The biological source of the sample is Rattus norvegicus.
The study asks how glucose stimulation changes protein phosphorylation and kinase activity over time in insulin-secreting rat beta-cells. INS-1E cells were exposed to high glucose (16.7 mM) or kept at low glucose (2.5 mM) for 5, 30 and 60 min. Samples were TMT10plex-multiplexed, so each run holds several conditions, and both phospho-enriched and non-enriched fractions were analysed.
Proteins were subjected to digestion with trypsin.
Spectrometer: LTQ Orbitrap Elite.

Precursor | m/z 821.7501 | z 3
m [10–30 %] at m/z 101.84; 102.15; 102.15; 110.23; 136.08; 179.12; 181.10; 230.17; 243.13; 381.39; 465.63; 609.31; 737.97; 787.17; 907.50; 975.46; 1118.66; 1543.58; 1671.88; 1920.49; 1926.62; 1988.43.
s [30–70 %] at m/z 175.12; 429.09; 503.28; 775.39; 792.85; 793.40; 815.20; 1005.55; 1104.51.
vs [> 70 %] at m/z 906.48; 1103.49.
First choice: [TMT6plex]-EYSPSLVLELGAYC[Carbamidomethyl]GYSAVR
Confidence: 0.90
Molecular formula: C108[13C]4H172N25[15N]O34S
Calculated mass: 2462.2355 Da
Matched intensity: 37%
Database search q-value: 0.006
Protein's organism: Rattus norvegicus
Observed mass: 2462.228 Da
Order not shown by the fragments: E1-S3, P4-L6, L8-L10, G11-V19
Peak assignments: immonium Y (136.08), y1 (175.12), intact tag (230.17), int. LE (243.13), b3 (609.31), b6 (906.48), b7 (1005.55), y10 (1103.49)